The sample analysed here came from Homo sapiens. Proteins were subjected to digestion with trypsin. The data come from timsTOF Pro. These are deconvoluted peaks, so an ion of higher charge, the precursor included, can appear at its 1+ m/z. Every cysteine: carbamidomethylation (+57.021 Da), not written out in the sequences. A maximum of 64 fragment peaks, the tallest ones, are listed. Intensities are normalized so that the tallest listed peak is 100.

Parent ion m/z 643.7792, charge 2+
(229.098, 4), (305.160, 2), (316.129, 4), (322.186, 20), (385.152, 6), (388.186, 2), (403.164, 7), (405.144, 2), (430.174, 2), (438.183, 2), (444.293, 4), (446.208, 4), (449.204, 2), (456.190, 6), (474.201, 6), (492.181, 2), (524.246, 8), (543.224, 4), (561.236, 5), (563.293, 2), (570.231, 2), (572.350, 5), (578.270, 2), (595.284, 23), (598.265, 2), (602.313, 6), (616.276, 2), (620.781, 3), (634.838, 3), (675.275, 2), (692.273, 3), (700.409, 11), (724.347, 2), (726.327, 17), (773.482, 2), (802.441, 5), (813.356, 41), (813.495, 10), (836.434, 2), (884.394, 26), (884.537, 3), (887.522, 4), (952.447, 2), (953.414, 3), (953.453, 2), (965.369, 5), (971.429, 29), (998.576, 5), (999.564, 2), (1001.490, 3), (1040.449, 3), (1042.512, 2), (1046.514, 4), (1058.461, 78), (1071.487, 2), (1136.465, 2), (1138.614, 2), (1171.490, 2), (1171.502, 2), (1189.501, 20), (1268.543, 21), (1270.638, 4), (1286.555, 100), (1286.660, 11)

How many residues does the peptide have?
The peptide has 12 residues.

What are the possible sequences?
PMSSASMASDFR, probability 99%

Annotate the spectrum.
{"y2": 322.19, "y4": 524.25, "y5": 595.28, "y6": 726.33, "y7": 813.36, "y8": 884.39, "y9": 971.43, "y10": 1058.46, "y11": 1189.50, "b2": 229.10, "b3": 316.13, "b4": 403.16, "b5": 474.20, "b6": 561.24, "b7": 692.27, "b10": 965.37, "y2-NH3": 305.16, "y9-H2O": 953.41, "y10-H2O": 1040.45, "y11-H2O": 1171.49, "b4-H2O": 385.15, "b5-H2O": 456.19, "b6-H2O": 543.22, "a5": 446.21, "parent": 1286.56, "int(MASD)": 405.14}

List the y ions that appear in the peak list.
y2, y4, y5, y6, y7, y8, y9, y10 and y11.

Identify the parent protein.
Sorbin and SH3 domain-containing protein 2 (SORBS2, O94875), residues 243 to 254.

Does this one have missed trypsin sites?
It has none.